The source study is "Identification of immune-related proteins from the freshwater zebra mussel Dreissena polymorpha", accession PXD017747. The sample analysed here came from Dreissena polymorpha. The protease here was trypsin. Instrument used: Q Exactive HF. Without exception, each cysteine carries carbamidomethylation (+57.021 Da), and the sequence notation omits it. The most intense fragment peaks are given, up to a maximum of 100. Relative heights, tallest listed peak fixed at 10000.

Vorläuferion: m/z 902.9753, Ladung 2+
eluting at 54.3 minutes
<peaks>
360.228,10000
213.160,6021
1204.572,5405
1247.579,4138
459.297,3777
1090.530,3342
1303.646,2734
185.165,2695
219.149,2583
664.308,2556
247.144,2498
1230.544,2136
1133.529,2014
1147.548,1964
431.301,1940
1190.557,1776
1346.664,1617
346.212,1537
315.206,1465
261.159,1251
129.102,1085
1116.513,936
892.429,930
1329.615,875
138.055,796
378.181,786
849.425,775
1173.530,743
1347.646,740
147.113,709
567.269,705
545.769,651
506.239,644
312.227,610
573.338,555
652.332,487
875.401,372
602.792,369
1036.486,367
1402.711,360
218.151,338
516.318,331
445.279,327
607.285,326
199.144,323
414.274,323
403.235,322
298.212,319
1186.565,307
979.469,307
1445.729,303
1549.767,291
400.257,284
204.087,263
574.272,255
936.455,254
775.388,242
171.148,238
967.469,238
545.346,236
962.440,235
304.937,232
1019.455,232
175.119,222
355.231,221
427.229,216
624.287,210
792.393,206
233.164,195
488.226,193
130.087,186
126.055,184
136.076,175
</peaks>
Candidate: none found
Measured neutral mass: 1803.936 Da